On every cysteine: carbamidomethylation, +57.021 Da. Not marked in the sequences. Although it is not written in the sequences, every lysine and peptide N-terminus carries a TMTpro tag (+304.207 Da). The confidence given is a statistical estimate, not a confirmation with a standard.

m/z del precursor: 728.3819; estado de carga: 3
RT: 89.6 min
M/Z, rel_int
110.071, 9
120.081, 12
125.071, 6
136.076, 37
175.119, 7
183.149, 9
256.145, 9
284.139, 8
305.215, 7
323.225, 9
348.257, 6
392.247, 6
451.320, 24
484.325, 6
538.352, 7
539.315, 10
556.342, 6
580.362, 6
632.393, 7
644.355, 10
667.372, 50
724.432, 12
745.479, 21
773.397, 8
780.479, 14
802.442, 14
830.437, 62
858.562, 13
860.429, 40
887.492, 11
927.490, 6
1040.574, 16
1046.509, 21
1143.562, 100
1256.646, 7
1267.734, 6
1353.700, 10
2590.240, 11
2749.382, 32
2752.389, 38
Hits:
* SFQYPLPWSECPVIR (0.99)
Formula: C96[13C]7H152N22[15N]2O26S | Theoretical neutral mass: 2182.1206 Da | Error: +1.5 ppm | Explained intensity: 64% | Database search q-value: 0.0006 | Protein's organism: Rattus norvegicus | Order not fixed by the main ion series: P12-I14
Matched peaks: 120.081 Imm-F | 136.076 Imm-Y | 175.119 y1 | 256.145 internal PW-CO | 284.139 internal PW | 305.215 whole tag | 392.247 b1 | 484.325 y4 | 539.315 b2 | 644.355 y5 | 667.372 b3 | 773.397 y6 | 802.442 a4 | 830.437 b4 | 860.429 y7 | 927.490 b5 | 1040.574 b6 | 1046.509 y8 | 1143.562 y9 | 1256.646 y10 | 1353.700 y11

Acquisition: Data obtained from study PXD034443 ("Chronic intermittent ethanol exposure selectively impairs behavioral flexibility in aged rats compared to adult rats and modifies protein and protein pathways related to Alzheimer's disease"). Sample species: Rattus norvegicus. Experimental condition: material: hippocampus; time: aged (70 weeks old at start); tmt mix: ethanol gavage and water gavage rats; fraction: 12. Cleavage enzyme: trypsin. The mass spectrometer was Q Exactive HF.